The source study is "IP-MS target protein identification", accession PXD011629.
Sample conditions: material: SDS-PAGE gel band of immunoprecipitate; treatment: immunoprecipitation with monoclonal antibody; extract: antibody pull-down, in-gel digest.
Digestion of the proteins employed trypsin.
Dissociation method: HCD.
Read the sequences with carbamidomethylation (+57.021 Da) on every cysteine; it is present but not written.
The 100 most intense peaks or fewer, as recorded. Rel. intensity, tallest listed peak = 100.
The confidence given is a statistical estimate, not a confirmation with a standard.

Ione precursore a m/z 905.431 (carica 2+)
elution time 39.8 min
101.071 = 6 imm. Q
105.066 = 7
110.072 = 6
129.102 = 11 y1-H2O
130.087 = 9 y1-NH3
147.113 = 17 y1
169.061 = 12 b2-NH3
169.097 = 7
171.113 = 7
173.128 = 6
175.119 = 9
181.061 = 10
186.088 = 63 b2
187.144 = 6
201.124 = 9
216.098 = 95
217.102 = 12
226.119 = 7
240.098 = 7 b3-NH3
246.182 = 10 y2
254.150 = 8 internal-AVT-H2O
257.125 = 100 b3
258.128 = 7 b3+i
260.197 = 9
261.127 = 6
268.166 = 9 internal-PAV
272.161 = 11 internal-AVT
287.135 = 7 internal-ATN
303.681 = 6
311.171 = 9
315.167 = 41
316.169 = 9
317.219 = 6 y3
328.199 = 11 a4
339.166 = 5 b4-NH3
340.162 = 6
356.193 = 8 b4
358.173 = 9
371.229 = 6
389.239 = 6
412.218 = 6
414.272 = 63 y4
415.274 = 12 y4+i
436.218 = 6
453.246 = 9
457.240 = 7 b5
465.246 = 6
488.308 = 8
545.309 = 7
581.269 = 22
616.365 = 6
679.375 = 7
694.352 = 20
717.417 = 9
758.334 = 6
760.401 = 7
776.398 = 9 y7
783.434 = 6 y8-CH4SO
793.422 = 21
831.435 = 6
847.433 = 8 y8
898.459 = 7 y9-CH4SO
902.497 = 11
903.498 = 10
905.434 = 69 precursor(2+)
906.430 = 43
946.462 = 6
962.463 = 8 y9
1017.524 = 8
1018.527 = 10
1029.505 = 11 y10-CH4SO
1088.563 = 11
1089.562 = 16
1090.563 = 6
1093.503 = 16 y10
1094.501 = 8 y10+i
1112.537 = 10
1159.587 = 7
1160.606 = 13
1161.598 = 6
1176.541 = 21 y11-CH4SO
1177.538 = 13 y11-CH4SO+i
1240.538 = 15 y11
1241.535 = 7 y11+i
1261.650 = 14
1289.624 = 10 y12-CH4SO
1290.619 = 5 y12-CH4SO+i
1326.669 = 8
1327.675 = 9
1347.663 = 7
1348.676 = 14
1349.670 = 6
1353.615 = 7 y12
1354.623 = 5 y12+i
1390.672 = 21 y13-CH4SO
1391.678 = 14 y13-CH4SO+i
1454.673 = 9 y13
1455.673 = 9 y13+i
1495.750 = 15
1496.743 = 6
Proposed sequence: GQAVTLM(+15.99)MDATNM(+15.99)PAVK - 80% or GQAVTLM(+15.99)M(+15.99)DATNMPAVK - 15%
Further peaks fit a co-eluting peptide: SQVFSTAADGQTQVEIK (2+), giving 216.098 b2 | 260.197 y2 | 315.167 b3 | 389.239 y3 | 488.308 y4 | 616.365 y5 | 717.417 y6 | 902.497 y8 | 1017.524 y9 | 1088.563 y10